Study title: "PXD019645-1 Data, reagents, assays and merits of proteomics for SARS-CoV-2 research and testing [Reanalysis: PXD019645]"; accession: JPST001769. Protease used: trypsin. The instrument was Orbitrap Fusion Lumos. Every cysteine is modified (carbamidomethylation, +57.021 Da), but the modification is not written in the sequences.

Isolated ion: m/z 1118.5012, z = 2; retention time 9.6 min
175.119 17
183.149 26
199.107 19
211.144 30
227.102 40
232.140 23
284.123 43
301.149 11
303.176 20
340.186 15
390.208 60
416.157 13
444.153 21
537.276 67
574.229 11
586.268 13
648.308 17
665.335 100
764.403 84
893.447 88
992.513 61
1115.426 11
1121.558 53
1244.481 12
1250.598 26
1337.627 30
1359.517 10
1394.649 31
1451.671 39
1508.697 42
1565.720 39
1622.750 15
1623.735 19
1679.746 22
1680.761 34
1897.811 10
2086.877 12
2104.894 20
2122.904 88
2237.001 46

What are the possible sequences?
  LPEGCGGGGGGSEEVEVQFSAGR, probability 99%

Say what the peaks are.
* 175.119 = y1
* 183.149 = a2
* 199.107 = PE-CO internal
* 211.144 = b2
* 227.102 = PE internal
* 232.140 = y2
* 284.123 = PEG internal
* 303.176 = y3
* 340.186 = b3
* 390.208 = y4
* 444.153 = PEGC internal
* 537.276 = y5
* 648.308 = y6-NH3
* 665.335 = y6
* 764.403 = y7
* 893.447 = y8
* 992.513 = y9
* 1121.558 = y10
* 1244.481 = b14
* 1250.598 = y11
* 1337.627 = y12
* 1394.649 = y13
* 1451.671 = y14
* 1508.697 = y15
* 1565.720 = y16
* 1622.750 = y17
* 1679.746 = y18
* 1680.761 = y18 13C
* 2104.894 = y22-H2O
* 2122.904 = y22